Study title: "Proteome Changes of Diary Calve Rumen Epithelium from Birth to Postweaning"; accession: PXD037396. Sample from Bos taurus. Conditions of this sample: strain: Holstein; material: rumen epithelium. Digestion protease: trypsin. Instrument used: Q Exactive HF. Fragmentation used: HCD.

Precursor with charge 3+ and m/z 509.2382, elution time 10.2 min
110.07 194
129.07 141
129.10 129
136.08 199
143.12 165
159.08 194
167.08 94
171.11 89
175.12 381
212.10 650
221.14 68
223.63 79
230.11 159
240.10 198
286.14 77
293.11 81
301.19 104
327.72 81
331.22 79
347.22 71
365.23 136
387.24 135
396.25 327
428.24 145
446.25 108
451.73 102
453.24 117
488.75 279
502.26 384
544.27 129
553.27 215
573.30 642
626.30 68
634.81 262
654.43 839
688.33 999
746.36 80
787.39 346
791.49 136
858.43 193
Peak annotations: y1 175.12, y2 331.22, y3 446.25, y3^2 223.63, y7^2 453.24, y8^2 488.75, y9^2 553.27, y10^2 634.81, y3-18 428.24, y9-18^2 544.27, y10-17^2 626.30, b2-18 240.10, a2 230.11, imm Y 136.08
Best hit: EQYEAMAEKN[Deamidated]RR (prob. 98%)
Mass error: -4.1 ppm; Backbone bonds with an ion: 7 of 11; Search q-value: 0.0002; Measured neutral mass: 1524.693 Da